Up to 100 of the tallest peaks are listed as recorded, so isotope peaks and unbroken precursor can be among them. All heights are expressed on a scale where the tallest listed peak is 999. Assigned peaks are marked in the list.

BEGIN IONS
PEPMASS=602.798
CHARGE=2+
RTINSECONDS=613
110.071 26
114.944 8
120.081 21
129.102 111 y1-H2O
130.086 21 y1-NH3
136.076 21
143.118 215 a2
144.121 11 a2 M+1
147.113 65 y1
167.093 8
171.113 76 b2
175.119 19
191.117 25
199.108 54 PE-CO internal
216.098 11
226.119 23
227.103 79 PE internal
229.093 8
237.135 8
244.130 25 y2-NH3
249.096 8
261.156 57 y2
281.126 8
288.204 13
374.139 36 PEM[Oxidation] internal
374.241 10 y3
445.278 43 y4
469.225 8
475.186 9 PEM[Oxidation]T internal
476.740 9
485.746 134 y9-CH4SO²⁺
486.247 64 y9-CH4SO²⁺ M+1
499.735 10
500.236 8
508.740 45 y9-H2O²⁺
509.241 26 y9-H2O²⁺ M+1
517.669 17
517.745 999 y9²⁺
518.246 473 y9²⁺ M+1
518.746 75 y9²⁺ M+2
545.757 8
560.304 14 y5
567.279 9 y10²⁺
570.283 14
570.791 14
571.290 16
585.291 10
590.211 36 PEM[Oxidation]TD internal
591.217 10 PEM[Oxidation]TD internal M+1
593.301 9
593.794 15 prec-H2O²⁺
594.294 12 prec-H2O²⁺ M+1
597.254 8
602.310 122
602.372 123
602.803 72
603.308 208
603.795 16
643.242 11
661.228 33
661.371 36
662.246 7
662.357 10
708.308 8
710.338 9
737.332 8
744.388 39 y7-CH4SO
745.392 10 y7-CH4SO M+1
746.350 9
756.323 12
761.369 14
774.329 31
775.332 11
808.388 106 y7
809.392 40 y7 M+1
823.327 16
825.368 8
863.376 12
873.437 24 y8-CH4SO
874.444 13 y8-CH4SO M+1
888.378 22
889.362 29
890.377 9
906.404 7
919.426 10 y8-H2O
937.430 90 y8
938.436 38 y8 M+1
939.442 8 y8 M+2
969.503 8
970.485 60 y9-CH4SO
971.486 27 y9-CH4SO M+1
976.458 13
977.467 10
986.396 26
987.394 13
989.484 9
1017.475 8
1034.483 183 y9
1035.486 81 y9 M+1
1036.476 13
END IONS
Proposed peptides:
* AVPEM[Oxidation]TDALNK [0.99]
Modified residues: oxidation on M5
Formula: C50H85N13O19S
Theoretical neutral mass: 1203.5805 Da
Intensity explained: 73%
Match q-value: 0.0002
Protein's organism: Scophthalmus maximus

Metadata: Taxonomy: Scophthalmus maximus. Sample details: material: liver lipid droplets; time: 48 hours post-injection; treatment: PBS injection (control). Peptides were produced with trypsin as the protease. Instrument: Q Exactive HF, HCD.